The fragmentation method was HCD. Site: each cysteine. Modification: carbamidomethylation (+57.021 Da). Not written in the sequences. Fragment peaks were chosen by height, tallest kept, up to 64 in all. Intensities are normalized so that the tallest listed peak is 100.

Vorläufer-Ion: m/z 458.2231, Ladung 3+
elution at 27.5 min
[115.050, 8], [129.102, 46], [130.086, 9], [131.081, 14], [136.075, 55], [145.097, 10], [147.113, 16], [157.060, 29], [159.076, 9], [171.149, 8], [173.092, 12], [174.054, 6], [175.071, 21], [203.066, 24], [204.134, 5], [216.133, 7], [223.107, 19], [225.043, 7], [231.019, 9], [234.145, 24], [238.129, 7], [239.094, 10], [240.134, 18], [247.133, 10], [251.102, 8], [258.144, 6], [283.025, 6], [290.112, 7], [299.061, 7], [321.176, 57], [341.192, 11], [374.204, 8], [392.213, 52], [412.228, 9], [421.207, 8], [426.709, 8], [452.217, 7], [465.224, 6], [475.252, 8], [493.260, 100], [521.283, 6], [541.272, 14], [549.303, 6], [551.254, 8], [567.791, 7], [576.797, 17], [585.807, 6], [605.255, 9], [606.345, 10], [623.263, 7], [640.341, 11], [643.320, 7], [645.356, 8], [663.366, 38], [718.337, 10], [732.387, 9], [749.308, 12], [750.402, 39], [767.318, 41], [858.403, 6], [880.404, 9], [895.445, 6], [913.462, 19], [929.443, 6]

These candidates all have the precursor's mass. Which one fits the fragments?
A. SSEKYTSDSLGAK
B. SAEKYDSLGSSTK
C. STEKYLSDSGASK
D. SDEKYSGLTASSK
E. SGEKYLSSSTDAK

D, sequence SDEKYSGLTASSK.

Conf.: 0.99
Annotation:
mz,ion
493.260,y5
321.176,y3
136.075,Y immonium
392.213,y4
129.102,y1-H2O
767.318,b7
750.402,y8
663.366,y7
234.145,y2
203.066,b2
175.071,a2
223.107,int YS-CO
913.462,y9
240.134,int EK-H2O
576.797,y11-H2O 2+
147.113,y1
131.081,int AS-CO
749.308,b7-H2O
173.092,int TA
145.097,int TA-CO
606.345,y6
247.133,y5 2+
732.387,y8-H2O
605.255,b5-H2O
130.086,y1-NH3
159.076,int AS
880.404,b8
475.252,y5-H2O
645.356,y7-H2O
251.102,int YS
421.207,int EKY
374.204,y4-H2O
216.133,y2-H2O
643.320,y12 2+
452.217,prec-H2O 3+
623.263,b5
238.129,y5-H2O 2+
895.445,y9-H2O
258.144,int EK
521.283,y10 2+
585.807,y11 2+